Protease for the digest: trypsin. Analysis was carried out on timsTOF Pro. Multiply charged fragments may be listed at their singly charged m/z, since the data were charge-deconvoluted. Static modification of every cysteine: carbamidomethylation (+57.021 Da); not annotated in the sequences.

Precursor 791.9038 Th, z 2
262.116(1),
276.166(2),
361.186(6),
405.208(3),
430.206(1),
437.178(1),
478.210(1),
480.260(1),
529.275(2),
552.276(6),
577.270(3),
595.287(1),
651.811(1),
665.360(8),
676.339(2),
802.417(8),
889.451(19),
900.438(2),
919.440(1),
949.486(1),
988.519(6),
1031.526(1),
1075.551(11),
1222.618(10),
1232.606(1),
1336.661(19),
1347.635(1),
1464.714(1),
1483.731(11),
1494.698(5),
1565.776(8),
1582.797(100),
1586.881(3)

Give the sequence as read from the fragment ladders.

For the precursor at m/z 791.9038 in charge state 2+, the neutral mass is 1581.793 Da.

y fragments, read from the C-terminus, starting with one water and one proton (19.018):
y2 276.166: +257.148 = possibly E + K, or R + T (order not shown)
y3 405.208: +129.042 = E
y4 552.276: +147.068 = F
y5 665.360: +113.084 = L/I
y6 802.417: +137.057 = H
y7 889.451: +87.034 = S
y8 988.519: +99.068 = V
y9 1075.551: +87.032 = S
y10 1222.618: +147.067 = F
y11 1336.661: +114.043 = N
y12 1483.731: +147.070 = F
The whole peptide (MH+) lies 99.07 above the last y ion, matching V

b ladder as read from the N-terminus, with a proton (1.007) as the base:
b 361.186: +360.179 = a gap that this step does not resolve
b 595.287: +234.101 = possibly A + Y, or F + S, or H + P (order not shown)
b 1031.526: +436.239 = a gap that this step does not resolve

So far the sequence reads VFNFSVSHLFE[257.148 Da], with masses in place of the unread parts. L stands for leucine or isoleucine, which have the same mass.

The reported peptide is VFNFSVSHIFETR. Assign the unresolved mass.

257.148: TR, 257.149 by calculation
Total: 1581.794 Da calculated, 1581.793 Da from the precursor.

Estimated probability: 99%
Matched peaks:
262.12 internal FN
276.17 y2+
361.19 b3+
405.21 y3+
529.28 y9-H2O++
552.28 y4+
577.27 b5-H2O+
595.29 b5+
665.36 y5+
676.34 b6-H2O+
802.42 y6+
889.45 y7+
900.44 b8-H2O+
988.52 y8+
1031.53 b9+
1075.55 y9+
1222.62 y10+
1336.66 y11+
1483.73 y12+
1582.80 precursor+